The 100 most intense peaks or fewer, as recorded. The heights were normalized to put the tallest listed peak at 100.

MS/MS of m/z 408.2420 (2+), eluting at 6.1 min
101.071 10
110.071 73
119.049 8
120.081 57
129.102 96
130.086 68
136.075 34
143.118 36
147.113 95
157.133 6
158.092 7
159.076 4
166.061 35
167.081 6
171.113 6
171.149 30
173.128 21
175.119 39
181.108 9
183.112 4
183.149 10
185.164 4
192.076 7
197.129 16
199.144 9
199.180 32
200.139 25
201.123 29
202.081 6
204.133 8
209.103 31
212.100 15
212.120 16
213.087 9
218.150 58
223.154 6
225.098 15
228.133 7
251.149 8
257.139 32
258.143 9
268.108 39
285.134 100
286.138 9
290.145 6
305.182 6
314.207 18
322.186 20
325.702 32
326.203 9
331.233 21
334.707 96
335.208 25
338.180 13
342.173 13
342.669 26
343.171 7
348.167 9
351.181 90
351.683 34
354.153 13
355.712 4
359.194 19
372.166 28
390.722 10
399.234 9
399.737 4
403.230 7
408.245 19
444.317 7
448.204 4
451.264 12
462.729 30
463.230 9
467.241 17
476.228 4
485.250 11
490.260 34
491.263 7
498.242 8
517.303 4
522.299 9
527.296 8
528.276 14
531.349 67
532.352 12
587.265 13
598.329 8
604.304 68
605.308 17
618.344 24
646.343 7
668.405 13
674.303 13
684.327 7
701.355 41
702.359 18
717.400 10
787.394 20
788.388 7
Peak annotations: 110.071 immonium H, 120.081 immonium F, 129.102 y1-H2O, 130.086 y1-NH3, 147.113 y1, 200.139 y2-H2O, 201.123 y2-NH3, 218.150 y2, 225.098 HS internal, 257.139 a2, 258.143 a2 isotope, 285.134 b2, 286.138 b2 isotope, 314.207 y3-NH3, 325.702 y6-H2O 2+, 326.203 y6-H2O 2+ isotope, 331.233 y3, 334.707 y6 2+, 335.208 y6 2+ isotope, 338.180 HSI internal, 354.153 b3-H2O, 372.166 b3, 399.234 p-H2O 2+, 399.737 p-H2O 2+ isotope, 444.317 y4, 451.264 HSII internal, 467.241 b4-H2O, 485.250 b4, 531.349 y5, 532.352 y5 isotope, 598.329 b5, 668.405 y6
Candidates:
* FHSIIAK [99%]
Chemical formula: C39H62N10O9
Calculated monoisotopic mass: 814.4701 Da
Share of listed intensity explained: 49%
Bonds covered: 6 of 6
Protein: Putative bifunctional amine oxidase DDB_G0291301 (DDB_G0291301, Q54EW2)
Position in protein: 486-492
Residues whose order the peaks leave open: none

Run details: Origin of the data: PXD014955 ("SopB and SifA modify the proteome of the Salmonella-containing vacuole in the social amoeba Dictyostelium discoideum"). The study's record names Dictyostelium discoideum and Salmonella enterica subsp. enterica serovar Typhimurium str. 14028S. Sample conditions: fraction: gel slice 3. The peptides result from digestion with trypsin. The measurements used Q Exactive as the mass spectrometer and HCD for fragmentation.